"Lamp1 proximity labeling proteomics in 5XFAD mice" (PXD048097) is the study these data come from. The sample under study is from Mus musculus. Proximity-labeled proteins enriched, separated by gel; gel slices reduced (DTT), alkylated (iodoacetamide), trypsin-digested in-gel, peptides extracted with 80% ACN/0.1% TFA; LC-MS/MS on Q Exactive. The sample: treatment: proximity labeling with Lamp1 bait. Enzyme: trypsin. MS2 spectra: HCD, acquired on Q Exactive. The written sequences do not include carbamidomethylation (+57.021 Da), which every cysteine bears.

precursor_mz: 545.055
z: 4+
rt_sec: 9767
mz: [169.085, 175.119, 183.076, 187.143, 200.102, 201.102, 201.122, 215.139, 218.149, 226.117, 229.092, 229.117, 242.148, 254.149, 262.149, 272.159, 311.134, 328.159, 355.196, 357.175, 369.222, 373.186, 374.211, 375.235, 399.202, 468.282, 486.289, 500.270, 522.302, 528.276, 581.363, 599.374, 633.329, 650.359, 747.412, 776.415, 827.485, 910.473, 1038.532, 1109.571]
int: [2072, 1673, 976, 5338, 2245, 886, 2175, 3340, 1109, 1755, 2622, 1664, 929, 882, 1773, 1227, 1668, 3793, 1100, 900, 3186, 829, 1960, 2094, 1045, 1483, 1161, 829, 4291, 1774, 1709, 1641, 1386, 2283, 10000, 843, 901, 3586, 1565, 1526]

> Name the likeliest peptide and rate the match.
TLLTGLLDLQAQYPQFISR, firm

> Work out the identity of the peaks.
m/z 747.412: y6
m/z 187.143: a2
m/z 522.302: y4
m/z 328.159: QAQ internal
m/z 910.473: y7
m/z 215.139: b2
m/z 650.359: y5
m/z 200.102: QA internal
m/z 201.122: IS internal
m/z 375.235: y3
m/z 374.211: y6++
m/z 262.149: y2
m/z 226.117: PQ internal
m/z 581.363: b6-H2O
m/z 175.119: y1
m/z 229.117: LD internal
m/z 599.374: b6
m/z 1038.532: y8
m/z 1109.571: y9
m/z 468.282: b5-H2O
m/z 633.329: y5-NH3
m/z 272.159: LTG internal
m/z 486.289: b5
m/z 242.148: LQ internal
m/z 827.485: b8
m/z 357.175: DLQ internal
m/z 254.149: LTG-H2O internal
m/z 373.186: PQF internal

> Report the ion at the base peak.
m/z 747.412: y6, the last 6 residues (PQFISR), charge 1+.

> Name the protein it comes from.
4-aminobutyrate aminotransferase, mitochondrial (Abat, P61922), residues 414 to 432.